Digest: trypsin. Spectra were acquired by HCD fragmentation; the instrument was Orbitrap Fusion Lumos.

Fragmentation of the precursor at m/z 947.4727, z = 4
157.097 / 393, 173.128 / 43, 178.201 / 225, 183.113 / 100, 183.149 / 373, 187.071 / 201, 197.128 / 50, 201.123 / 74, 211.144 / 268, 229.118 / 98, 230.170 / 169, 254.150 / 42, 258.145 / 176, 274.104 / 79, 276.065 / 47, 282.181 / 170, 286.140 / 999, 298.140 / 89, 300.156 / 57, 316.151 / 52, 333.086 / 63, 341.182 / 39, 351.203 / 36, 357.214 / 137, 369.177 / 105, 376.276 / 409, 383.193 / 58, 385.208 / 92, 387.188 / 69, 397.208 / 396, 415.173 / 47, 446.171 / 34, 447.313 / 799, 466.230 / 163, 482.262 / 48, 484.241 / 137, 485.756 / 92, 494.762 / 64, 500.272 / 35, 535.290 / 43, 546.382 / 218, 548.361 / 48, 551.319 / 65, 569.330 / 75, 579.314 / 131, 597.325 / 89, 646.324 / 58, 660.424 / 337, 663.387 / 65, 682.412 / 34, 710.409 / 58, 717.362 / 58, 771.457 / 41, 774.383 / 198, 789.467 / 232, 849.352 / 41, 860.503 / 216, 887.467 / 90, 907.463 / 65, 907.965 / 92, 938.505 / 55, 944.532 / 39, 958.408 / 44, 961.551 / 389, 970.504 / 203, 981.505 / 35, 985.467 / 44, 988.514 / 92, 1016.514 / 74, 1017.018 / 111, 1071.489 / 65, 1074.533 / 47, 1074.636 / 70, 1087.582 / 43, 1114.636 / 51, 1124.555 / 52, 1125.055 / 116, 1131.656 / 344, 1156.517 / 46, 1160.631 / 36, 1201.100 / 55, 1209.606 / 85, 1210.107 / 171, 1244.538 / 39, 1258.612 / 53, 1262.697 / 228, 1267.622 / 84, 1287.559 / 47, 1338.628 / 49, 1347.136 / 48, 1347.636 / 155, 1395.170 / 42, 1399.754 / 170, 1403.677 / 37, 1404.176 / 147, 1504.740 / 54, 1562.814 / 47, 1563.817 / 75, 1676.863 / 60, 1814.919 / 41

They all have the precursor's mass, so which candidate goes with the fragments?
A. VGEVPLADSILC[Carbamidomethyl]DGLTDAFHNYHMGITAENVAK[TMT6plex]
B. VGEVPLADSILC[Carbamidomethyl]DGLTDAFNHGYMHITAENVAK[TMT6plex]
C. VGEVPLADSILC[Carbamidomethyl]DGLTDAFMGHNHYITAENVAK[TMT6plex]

Candidate A: VGEVPLADSILC[Carbamidomethyl]DGLTDAFHNYHMGITAENVAK[TMT6plex]. Matches (b and y ions) = 23 for A, 19 for B and 18 for C.

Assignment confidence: high, 99%
Peak assignments:
b2 157.097
int(SI-28) 173.128
int(SI-18) 183.113
int(PL-28) 183.149
int(GE) 187.071
int(VP) 197.128
int(SI) 201.123
int(PL) 211.144
int(EV) 229.118
intact tag 230.170
a3 258.145
int(ADS) 274.104
int(C[Carbamidomethyl]D) 276.065
int(PLA) 282.181
b3 286.140
int(DSI-18) 298.140
int(LAD) 300.156
int(DSI) 316.151
int(C[Carbamidomethyl]DG) 333.086
a4 357.214
y1 376.276
int(GEVP) 383.193
b4 385.208
int(LADS) 387.188
int(PLAD) 397.208
int(HNY) 415.173
int(LC[Carbamidomethyl]DG) 446.171
y2 447.313
b5 482.262
int(PLADS) 484.241
y3 546.382
int(PLADSI) 597.325
y4 660.424
y5-18 771.457
y5 789.467
y6 860.503
y14^2 907.463
y14^2 isotope 907.965
y7-17 944.532
y7 961.551
y16^2 1016.514
y16^2 isotope 1017.018
y8 1074.636
y9-17 1114.636
y18^2 1124.555
y18^2 isotope 1125.055
y9 1131.656
y20-17^2 1201.100
y20^2 1209.606
y20^2 isotope 1210.107
y21-17^2 1258.612
y10 1262.697
y22-17^2 1338.628
y22^2 1347.136
y23-17^2 1395.170
y11 1399.754
y23^2 1403.677
y12 1562.814
y12 isotope 1563.817
y13 1676.863